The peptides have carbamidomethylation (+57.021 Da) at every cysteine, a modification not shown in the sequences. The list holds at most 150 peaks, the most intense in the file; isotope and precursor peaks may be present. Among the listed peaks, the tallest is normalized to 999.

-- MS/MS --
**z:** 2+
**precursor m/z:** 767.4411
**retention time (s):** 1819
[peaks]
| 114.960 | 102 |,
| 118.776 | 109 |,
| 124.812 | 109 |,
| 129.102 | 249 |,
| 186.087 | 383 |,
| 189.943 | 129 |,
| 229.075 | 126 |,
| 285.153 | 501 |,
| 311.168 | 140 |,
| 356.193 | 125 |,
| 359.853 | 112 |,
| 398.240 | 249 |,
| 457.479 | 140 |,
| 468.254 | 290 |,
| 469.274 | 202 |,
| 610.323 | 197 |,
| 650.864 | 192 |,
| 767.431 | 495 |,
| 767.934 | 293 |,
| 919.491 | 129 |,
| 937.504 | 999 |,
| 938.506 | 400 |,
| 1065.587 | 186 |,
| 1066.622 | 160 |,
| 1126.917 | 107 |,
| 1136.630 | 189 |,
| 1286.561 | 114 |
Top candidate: GQVLAKPGTITPHSK, probability 99%
PTMs: none
Calculated monoisotopic mass: 1532.8675 Da
Explained intensity: 77%
Backbone bonds with an ion: 7 of 14
Protein match: Elongation factor Tu (tuf, A0ABN3ZL50)
Stretches of unproven order: G1-Q2, P7-T11, P12-H13, S14-K15
Labelled peaks:
* 468.254 = y4
* 937.504 = y9
* 1065.587 = y10
* 1136.630 = y11
* 186.087 = b2
* 285.153 = b3
* 398.240 = b4
* 469.274 = b5
* 1066.622 = b11
* 650.864 = b13(2+)
* 129.102 = y1-H2O
* 919.491 = y9-H2O
* 767.431 = p(2+)
* 767.934 = p(2+) isotope
* 938.506 = y9 isotope

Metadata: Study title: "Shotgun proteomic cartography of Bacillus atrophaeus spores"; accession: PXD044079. This sample is of Bacillus atrophaeus ATCC 9372 origin. Sample details: strain: ATCC 9372; material: spores; extract: SDS-PAGE single band, trypsin digest. The protease used was trypsin. Measured on Q Exactive HF.